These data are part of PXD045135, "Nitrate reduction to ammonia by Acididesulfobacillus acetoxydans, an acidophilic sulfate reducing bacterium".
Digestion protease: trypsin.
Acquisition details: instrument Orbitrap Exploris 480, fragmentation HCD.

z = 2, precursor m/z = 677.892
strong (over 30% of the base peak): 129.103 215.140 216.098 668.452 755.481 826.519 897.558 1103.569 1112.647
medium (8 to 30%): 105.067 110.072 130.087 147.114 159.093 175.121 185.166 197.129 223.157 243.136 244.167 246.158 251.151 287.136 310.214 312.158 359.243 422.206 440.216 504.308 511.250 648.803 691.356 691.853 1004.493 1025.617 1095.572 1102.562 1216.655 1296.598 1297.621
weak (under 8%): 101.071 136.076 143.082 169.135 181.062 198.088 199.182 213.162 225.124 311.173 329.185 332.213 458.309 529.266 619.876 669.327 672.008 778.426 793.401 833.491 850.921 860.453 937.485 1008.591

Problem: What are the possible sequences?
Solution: EISQAASPLVIAR
Match probability: 99%

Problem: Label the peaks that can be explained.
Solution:
- 826.519: y8
- 897.558: y9
- 755.481: y7
- 668.452: y6
- 1112.647: y11
- 215.140: a2
- 216.098: internal-SQ
- 1025.617: y10
- 511.250: b5-H2O
- 243.136: b2
- 185.166: internal-LV-CO
- 287.136: internal-SQA
- 175.121: y1
- 440.216: b4-H2O
- 504.308: y10-H2O^2
- 312.158: b3-H2O
- 359.243: y3
- 310.214: internal-PLV
- 246.158: y2
- 198.088: internal-SQ-H2O
- 311.173: internal-ISQ-H2O
- 1008.591: y10-NH3
- 225.124: b2-H2O
- 101.071: Imm-Q
- 529.266: b5
- 458.309: y4
- 213.162: internal-LV
- 329.185: internal-ISQ
- 143.082: internal-AA
- 669.327: b7-H2O

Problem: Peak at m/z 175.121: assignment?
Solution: The ion at m/z 175.121 is y1, corresponding to the last residue (R), charge 1+.

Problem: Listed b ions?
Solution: b2 and b5.

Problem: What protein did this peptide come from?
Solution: Tetratricopeptide repeat (DEACI_0340, A0A8S0Y3V8), residues 78 to 90.